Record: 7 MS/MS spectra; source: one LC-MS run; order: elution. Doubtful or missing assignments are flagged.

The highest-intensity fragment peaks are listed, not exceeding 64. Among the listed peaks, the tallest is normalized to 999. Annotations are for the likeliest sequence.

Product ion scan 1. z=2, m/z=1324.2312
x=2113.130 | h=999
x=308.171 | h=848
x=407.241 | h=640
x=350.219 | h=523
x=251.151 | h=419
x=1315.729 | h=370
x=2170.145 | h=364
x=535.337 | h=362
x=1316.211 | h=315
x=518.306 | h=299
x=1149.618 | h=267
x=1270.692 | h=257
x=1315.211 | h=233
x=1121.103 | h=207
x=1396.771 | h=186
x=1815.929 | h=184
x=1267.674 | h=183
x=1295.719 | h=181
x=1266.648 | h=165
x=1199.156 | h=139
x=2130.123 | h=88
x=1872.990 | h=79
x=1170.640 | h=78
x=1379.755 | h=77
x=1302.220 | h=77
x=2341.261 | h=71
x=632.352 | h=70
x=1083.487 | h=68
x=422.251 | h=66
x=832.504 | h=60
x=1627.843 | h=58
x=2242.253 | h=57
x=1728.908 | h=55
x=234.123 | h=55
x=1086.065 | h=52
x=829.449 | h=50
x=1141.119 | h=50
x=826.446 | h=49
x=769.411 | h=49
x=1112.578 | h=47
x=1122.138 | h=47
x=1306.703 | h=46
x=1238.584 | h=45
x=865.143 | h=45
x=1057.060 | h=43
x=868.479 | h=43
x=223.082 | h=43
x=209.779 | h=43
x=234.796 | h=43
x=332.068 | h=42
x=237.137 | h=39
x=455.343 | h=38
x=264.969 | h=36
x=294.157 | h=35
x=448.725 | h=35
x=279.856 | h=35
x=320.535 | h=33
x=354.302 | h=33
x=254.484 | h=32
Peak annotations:
m/z 2113.13: y19
m/z 350.22: b3
m/z 251.15: b2
m/z 1315.73: prec-17^2
m/z 535.34: b4
m/z 518.31: y4
m/z 1149.62: y20^2
m/z 1315.21: prec-18^2
m/z 1815.93: y16
m/z 1267.67: y22^2
m/z 1266.65: y11
m/z 1199.16: y21^2
m/z 2130.12: b19
m/z 1379.76: y12
m/z 632.35: y5
m/z 422.25: HVK[+57.0215] internal
m/z 832.50: b7
m/z 1627.84: y14
m/z 1728.91: y15
m/z 1141.12: y20-17^2
m/z 769.41: y6
m/z 1057.06: y19^2
m/z 868.48: y7
m/z 237.14: HV internal
Call: LHVK[+57.0215]PSISTFTLGQVNVHNPFVR (60%); else LH[+57.0215]VKPSISTFTLGQVNVHNPFVR (5%); else [+57.0215]-LHVKPSISTFTLGQVNVHNPFVR (5%); else something unlisted (30%)
The site of the modification is ambiguous.
Measured neutral mass: 2646.448 Da

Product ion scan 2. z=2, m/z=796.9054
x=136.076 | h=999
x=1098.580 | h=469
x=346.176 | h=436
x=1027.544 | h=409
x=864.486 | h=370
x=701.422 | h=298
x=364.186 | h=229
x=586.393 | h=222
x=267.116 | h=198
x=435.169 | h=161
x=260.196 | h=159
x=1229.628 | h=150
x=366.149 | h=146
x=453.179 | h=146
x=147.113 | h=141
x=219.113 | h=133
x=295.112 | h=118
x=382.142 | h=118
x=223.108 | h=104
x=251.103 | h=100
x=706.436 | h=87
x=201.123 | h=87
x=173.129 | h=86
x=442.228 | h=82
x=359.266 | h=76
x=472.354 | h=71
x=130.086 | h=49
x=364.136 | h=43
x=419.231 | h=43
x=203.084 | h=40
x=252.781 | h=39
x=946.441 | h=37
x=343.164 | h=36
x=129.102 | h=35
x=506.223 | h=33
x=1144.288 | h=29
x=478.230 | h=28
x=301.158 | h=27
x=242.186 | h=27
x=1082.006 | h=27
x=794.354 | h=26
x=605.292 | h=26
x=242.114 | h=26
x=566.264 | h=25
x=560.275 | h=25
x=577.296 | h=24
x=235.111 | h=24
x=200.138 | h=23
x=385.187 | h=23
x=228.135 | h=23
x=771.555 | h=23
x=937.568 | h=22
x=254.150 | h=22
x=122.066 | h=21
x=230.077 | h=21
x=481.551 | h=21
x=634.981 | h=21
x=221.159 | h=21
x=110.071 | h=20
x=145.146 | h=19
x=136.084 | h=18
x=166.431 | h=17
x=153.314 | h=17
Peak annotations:
m/z 136.08: imm Y
m/z 1098.58: y9
m/z 346.18: b3-18
m/z 1027.54: y8
m/z 864.49: y7
m/z 701.42: y6
m/z 364.19: b3
m/z 586.39: y5
m/z 267.12: YM-28 internal
m/z 260.20: y2
m/z 1229.63: y10
m/z 366.15: YMA internal
m/z 453.18: SYMA internal
m/z 147.11: y1
m/z 295.11: YM internal
m/z 382.14: SYM internal
m/z 223.11: SY-28 internal
m/z 251.10: SY internal
m/z 201.12: b2
m/z 173.13: a2
m/z 442.23: N[+0.9840]NLV internal
m/z 359.27: y3
m/z 472.35: y4
m/z 130.09: y1-17
m/z 203.08: MA internal
m/z 343.16: N[+0.9840]NL internal
m/z 129.10: y1-18
m/z 506.22: YN[+0.9840]NL internal
m/z 242.19: y2-18
m/z 566.26: b5
m/z 200.14: NL-28 internal
m/z 228.14: NL internal
m/z 230.08: N[+0.9840]N internal
Call: LSYMAYYN[+0.9840]NLVLK (95%)
Calculated mass: 1591.7956 Da
Precursor error: +0.4 ppm
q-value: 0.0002
Measured neutral mass: 1591.796 Da

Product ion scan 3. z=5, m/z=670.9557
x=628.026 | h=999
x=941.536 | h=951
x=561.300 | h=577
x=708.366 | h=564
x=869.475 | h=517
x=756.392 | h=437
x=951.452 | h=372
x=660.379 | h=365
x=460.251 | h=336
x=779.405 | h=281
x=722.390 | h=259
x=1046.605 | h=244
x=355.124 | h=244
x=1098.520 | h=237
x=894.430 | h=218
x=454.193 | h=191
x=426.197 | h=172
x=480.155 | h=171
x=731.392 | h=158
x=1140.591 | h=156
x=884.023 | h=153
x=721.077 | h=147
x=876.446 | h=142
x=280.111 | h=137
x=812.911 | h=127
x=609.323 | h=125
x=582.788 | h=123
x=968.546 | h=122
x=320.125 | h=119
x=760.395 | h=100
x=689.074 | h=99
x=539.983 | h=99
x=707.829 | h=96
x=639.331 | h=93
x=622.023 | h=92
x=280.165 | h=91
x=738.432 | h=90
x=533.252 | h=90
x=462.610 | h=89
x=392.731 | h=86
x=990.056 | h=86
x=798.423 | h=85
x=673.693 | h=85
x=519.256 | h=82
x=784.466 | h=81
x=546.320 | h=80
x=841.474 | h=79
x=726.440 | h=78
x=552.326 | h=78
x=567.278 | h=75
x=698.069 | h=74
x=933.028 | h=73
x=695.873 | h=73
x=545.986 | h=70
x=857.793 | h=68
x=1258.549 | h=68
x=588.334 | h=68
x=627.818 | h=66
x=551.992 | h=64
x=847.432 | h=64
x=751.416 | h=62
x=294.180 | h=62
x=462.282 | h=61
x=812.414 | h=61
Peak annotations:
m/z 628.03: b16^3
m/z 941.54: b16^2
m/z 561.30: y5
m/z 708.37: y6
m/z 951.45: y9
m/z 660.38: b17^3
m/z 460.25: y4
m/z 779.41: y7
m/z 722.39: b6
m/z 1046.61: b18^2
m/z 1098.52: y10
m/z 894.43: y8
m/z 480.16: C[+57.0215]FGD internal
m/z 884.02: b15^2
m/z 320.13: FGD internal
m/z 990.06: b17^2
m/z 552.33: b14^3 M+1
m/z 698.07: b18^3
m/z 933.03: b16-17^2
m/z 857.79: b22^3
m/z 1258.55: y11
m/z 551.99: b14^3
m/z 751.42: b19^3
Call: RHISLDIPRLHLTTIDPIC[+57.0215]FGDAFTGVER via the M+1 peak (99%)
Calculated mass: 3348.7401 Da
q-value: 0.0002
Measured neutral mass: 3349.742 Da (M+1 peak)

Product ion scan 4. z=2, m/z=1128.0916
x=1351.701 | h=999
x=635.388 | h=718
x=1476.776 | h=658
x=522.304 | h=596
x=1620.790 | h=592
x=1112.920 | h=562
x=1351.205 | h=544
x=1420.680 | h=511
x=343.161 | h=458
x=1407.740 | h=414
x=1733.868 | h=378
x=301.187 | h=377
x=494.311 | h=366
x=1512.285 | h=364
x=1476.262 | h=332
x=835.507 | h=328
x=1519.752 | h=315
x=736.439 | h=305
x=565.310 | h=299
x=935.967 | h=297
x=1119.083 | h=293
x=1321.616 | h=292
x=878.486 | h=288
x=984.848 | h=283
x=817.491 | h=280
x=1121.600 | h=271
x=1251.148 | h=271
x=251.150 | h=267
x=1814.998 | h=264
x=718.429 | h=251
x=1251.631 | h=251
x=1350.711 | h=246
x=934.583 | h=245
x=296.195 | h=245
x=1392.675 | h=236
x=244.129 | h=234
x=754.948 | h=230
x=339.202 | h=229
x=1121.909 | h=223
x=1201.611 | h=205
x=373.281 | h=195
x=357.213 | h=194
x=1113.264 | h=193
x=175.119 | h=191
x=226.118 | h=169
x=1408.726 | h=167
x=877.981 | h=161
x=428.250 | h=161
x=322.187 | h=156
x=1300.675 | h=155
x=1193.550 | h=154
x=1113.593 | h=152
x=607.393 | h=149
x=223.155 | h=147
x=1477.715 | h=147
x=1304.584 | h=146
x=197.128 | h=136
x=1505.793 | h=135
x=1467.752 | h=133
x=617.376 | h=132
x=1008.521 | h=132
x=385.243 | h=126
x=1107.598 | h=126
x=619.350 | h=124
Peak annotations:
m/z 635.39: b6
m/z 522.30: b5
m/z 1620.79: y13
m/z 1420.68: y11
m/z 1733.87: y14
m/z 494.31: a5
m/z 835.51: b8
m/z 1519.75: y12
m/z 736.44: b7
m/z 935.97: y15^2
m/z 1119.08: prec-18^2
m/z 1321.62: y10
m/z 817.49: b8-18
m/z 718.43: b7-18
m/z 934.58: b9
m/z 296.20: b3-18
m/z 373.28: y3
m/z 428.25: TVVQ internal
m/z 322.19: LAH internal
m/z 1193.55: y9
m/z 607.39: a6
m/z 1304.58: y10-17
m/z 617.38: b6-18
m/z 385.24: b4
m/z 619.35: y5
Call: VTLAHLTVVQELC[+57.0215]D[+57.0215]MDLLK (35%); else VTLAHLTVVQE[+57.0215]LC[+57.0215]DMDLLK (35%); else something unlisted (30%)
The site of the modification is ambiguous.
Measured neutral mass: 2254.169 Da

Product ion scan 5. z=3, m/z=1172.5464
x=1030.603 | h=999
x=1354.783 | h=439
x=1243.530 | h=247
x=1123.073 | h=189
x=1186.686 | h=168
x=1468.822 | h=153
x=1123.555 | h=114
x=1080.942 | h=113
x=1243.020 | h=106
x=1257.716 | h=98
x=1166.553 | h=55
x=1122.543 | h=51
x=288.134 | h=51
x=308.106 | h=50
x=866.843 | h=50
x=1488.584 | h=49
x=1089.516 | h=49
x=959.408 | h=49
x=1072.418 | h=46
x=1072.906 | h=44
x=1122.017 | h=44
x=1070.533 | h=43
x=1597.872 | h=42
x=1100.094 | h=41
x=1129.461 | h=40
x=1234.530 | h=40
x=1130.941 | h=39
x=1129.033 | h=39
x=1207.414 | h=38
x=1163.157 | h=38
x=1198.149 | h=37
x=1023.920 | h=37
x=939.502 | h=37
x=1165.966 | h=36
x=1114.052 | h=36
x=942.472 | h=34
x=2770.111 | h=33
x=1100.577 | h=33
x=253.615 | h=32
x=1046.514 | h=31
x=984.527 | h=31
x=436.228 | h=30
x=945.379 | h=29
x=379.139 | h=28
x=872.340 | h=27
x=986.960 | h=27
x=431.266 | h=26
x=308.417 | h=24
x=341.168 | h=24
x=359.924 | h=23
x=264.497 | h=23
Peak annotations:
m/z 1030.60: y10
m/z 1354.78: y14
m/z 1243.53: b21^2
m/z 1186.69: y12
m/z 1468.82: y15
m/z 1257.72: y13
m/z 1166.55: prec-18^3
m/z 308.11: b2
m/z 866.84: b14^2
m/z 1072.42: b9
m/z 1072.91: b17-17^2
m/z 1597.87: y16
m/z 1234.53: b21-18^2
m/z 1100.58: y20^2
m/z 436.23: y4
m/z 379.14: b3
m/z 431.27: ILFG internal
Call: FC[+57.0215]APSDHC[+57.0215]PIMDK[+58.0055]DWENPAGVPISAILFGGR (35%); else something unlisted (65%)
Measured neutral mass: 3514.617 Da

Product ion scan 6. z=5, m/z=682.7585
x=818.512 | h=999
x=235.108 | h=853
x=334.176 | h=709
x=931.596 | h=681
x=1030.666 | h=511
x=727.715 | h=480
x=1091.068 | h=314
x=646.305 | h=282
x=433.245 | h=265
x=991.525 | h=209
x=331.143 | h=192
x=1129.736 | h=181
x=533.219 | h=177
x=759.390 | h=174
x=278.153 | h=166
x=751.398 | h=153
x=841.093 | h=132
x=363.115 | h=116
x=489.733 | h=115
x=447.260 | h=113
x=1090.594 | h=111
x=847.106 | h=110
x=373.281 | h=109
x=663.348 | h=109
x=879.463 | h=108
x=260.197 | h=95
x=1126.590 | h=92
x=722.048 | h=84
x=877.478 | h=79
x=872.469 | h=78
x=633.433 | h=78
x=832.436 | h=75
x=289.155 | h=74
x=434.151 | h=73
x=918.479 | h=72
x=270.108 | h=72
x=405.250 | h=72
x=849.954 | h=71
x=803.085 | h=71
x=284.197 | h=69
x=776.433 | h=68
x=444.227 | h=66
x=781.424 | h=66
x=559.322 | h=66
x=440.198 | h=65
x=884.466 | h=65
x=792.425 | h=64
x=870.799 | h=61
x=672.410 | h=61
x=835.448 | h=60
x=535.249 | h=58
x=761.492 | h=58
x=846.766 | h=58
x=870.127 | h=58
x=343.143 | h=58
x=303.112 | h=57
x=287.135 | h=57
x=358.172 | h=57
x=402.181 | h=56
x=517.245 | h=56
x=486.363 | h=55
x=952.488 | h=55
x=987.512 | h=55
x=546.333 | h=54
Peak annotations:
m/z 646.31: b6
m/z 533.22: b5
m/z 759.39: b7
m/z 278.15: y2
m/z 363.12: b3
m/z 847.11: y21^3 M+1
m/z 663.35: y5
m/z 872.47: b8
m/z 434.15: b4
m/z 884.47: y22^3
m/z 535.25: y4
m/z 846.77: y21^3
m/z 517.25: y4-18
m/z 987.51: b9
Call: MAC[+57.0215]AVLLLDKAPTFH[+57.0215]HMQVLVNTVKQEMK (10%); else MAC[+57.0215]AVLLLDKAPTFHH[+57.0215]MQVLVNTVKQEMK (10%); else MAC[+57.0215]AVLLLDK[+57.0215]APTFHHMQVLVNTVKQEMK (10%); else something unlisted (70%)
The site of the modification is ambiguous.
Measured neutral mass: 3408.756 Da

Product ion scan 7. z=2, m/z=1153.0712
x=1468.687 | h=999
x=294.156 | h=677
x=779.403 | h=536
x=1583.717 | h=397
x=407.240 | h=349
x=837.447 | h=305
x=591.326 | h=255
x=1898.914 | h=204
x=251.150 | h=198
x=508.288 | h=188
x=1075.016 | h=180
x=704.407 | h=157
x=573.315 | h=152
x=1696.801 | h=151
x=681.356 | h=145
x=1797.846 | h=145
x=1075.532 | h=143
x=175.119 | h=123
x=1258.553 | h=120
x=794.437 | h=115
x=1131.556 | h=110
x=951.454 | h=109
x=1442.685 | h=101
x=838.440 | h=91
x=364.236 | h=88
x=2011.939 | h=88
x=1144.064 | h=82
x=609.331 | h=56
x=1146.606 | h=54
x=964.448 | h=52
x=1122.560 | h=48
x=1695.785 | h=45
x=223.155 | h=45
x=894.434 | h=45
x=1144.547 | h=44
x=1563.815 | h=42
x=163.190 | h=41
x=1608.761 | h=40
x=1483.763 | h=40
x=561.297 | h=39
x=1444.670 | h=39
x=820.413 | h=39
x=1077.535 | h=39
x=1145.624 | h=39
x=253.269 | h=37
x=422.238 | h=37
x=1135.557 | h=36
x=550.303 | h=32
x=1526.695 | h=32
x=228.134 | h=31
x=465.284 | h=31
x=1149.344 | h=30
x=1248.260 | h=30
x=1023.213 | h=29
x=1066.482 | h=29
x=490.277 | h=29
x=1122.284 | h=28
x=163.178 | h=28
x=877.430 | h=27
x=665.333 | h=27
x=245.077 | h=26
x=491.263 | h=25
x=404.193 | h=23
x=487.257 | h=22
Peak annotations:
m/z 1468.69: y13
m/z 294.16: b2
m/z 779.40: y7
m/z 1583.72: y14
m/z 407.24: b3
m/z 837.45: b7
m/z 591.33: b5-18
m/z 251.15: HL internal
m/z 508.29: b4
m/z 1075.02: y19^2
m/z 704.41: b6-18
m/z 1696.80: y15
m/z 1797.85: y16
m/z 175.12: y1
m/z 1258.55: y11
m/z 951.45: y9
m/z 1144.06: prec-18^2
m/z 609.33: b5
m/z 223.16: HL-28 internal
m/z 894.43: y8
m/z 1144.55: prec-17^2
m/z 561.30: y5
m/z 490.28: b4-18
Call: [+43.0058]-LHLTTIDPIC[+57.0215]FGDAFTGVER (90%)
Calculated mass: 2304.1209 Da
Precursor error: +3.0 ppm
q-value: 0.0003
Measured neutral mass: 2304.128 Da

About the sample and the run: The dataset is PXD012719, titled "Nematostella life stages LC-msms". The sample was obtained from Nematostella vectensis. Peptides were generated by digestion with trypsin. Instrument: Q Exactive (fragmentation by HCD).